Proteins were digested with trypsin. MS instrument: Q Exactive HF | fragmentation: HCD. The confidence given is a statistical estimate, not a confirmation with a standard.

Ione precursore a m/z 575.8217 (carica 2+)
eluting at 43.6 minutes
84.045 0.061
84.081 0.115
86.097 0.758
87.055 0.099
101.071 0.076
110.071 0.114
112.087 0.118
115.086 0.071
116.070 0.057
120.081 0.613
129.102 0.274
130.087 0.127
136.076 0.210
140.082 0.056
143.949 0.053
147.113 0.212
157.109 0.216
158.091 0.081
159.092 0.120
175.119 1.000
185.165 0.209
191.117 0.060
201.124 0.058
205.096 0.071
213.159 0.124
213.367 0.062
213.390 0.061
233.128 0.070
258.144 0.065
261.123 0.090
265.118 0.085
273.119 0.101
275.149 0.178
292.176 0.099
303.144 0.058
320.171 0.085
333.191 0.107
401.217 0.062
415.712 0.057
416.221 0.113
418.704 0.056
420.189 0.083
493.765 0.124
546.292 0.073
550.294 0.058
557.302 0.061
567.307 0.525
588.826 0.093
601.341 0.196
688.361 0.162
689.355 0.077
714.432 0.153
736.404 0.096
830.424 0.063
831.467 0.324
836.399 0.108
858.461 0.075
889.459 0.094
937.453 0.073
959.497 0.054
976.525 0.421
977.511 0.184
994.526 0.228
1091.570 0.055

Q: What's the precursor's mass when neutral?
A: Taking the proton mass 1.00728 off the m/z and then multiplying by 2 gives 1149.629 Da.

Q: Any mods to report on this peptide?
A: No.

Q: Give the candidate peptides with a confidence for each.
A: RYPAIIFDR
Estimated probability: 99%
Could also be: nothing close

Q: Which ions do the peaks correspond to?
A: 86.097: immonium L/I | 112.087: immonium R-17 | 120.081: immonium F | 136.076: immonium Y | 157.109: y1-18 | 158.091: y1-17 | 175.119: y1 | 233.128: internal YP-28 | 261.123: internal YP | 273.119: y2-17 | 292.176: a2 | 303.144: b2-17 | 320.171: b2 | 420.189: y3-17 | 550.294: y4 | 567.307: precursor-17^2+ | 601.341: b5 | 714.432: b6 | 831.467: y7 | 959.497: b8-17 | 976.525: b8 | 977.511: y8-17 | 994.526: y8